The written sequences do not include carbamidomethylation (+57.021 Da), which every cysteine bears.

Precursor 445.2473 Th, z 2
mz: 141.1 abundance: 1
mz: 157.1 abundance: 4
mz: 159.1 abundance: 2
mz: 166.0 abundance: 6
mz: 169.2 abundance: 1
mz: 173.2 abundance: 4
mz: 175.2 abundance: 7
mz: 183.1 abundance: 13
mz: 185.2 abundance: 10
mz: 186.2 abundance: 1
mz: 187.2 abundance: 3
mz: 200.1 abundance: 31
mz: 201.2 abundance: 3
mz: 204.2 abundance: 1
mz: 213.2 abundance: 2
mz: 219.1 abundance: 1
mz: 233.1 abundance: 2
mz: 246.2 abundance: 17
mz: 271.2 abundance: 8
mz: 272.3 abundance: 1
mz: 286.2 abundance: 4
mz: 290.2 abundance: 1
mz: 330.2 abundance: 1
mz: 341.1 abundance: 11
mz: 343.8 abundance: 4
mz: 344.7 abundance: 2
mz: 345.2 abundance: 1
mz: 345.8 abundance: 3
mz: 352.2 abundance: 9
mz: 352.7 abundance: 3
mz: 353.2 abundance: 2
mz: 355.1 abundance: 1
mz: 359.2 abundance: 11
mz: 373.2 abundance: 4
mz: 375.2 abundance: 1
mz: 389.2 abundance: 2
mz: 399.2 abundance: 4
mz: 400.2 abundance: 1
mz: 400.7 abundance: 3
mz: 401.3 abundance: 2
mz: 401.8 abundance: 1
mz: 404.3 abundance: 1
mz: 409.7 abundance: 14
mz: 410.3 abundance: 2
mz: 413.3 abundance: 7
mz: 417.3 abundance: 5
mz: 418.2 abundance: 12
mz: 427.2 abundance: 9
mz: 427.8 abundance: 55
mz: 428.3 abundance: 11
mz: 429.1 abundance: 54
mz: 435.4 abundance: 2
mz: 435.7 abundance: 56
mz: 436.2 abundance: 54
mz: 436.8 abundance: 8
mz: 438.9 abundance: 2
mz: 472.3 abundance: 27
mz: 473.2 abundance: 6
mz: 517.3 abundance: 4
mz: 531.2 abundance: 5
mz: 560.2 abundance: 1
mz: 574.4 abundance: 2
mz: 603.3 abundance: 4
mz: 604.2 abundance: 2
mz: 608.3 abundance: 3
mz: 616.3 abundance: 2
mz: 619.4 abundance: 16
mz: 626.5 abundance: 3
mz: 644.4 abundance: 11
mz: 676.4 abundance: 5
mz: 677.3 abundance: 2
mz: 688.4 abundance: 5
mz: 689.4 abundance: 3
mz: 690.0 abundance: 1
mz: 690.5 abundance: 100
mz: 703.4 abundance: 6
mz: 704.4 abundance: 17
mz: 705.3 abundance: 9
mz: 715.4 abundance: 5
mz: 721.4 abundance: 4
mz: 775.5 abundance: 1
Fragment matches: y1 (175.2); y2 (246.2); y3 (359.2); y4 (472.3); y5 (619.4); y6 (690.5); y6^2 (345.8); y7^2 (409.7); b2 (200.1); b3 (271.2); b4 (418.2); b5 (531.2); b6 (644.4); b7 (715.4); y1-H2O (157.1); b2-NH3 (183.1); precursor-H2O^2 (436.2); y4 isotope (473.2)
Ranked matches:
  AQAM[Oxidation]LLAR (confidence 0.99)
Modifications: oxidation on M4; Chemical formula: C37H68N12O11S; Calculated monoisotopic mass: 888.4851 Da; Precursor error: -5.7 ppm; Species: Prymnesium parvum; Order taken from the database: none

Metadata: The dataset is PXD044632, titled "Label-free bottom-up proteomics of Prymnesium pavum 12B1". Organism of origin: Prymnesium parvum. Sample conditions: strain: 12B1; material: lyophilized cell pellet; extract: tryptic peptides (urea/SDS lysate). The peptides result from digestion with trypsin. Recorded with CID fragmentation (instrument: Orbitrap Fusion). MS2 resolution: low (0.5 m/z tolerance).